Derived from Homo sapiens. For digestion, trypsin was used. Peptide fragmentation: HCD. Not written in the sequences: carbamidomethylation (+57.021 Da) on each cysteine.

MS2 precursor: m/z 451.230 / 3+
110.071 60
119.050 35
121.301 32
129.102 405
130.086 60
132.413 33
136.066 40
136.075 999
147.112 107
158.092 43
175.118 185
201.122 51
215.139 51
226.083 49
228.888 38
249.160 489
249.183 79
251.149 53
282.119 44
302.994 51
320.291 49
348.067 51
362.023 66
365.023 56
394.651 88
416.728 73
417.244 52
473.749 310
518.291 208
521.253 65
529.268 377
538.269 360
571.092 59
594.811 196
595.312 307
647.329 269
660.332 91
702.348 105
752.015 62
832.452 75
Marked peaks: 136.08: Y immonium | 158.09: y1-NH3 | 175.12: y1 | 215.14: int. TL | 249.16: a2 | 416.73: y7^2 | 417.24: y3 | 473.75: y8^2 | 518.29: y4 | 529.27: y9-H2O^2 | 538.27: y9^2 | 594.81: y10^2 | 647.33: y5 | 832.45: y7
Candidate: YLENGKETLQ[Deamidated]R (confidence 90%)
Observed mass: 1350.668 Da